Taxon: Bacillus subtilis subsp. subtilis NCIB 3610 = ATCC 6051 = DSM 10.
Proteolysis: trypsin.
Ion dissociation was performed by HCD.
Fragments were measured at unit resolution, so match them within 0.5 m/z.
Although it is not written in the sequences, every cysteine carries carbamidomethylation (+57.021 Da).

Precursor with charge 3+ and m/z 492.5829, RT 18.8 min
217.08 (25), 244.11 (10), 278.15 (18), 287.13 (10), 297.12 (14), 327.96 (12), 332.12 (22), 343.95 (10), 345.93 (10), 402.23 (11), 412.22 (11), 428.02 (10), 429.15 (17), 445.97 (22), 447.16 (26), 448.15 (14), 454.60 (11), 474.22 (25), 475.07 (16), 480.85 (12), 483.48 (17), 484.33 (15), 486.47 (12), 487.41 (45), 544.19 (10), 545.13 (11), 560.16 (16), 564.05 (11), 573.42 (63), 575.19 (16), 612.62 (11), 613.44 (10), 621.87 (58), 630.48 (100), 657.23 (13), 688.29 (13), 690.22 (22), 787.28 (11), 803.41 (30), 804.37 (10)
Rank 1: DTNGDGILDKDGKK
P(correct): 0.99
Competing matches: none in contention
PTMs: none | Formula: C60H102N18O25 | Precursor mass error: +0.4 ppm | Intensity explained: 50% | Backbone bonds with an ion: 9 of 13 | Protein match: Oligopeptide-binding protein AppA (appA, P42061) | Taxon: Bacillus subtilis
Ion assignments:
- 332.12: y3
- 447.16: y4
- 575.19: y5
- 690.22: y6
- 803.41: y7
- 402.23: y7++
- 487.41: y9++
- 573.42: y11++
- 630.48: y12++
- 217.08: b2
- 560.16: b6
- 429.15: y4-H2O
- 804.37: y7 13C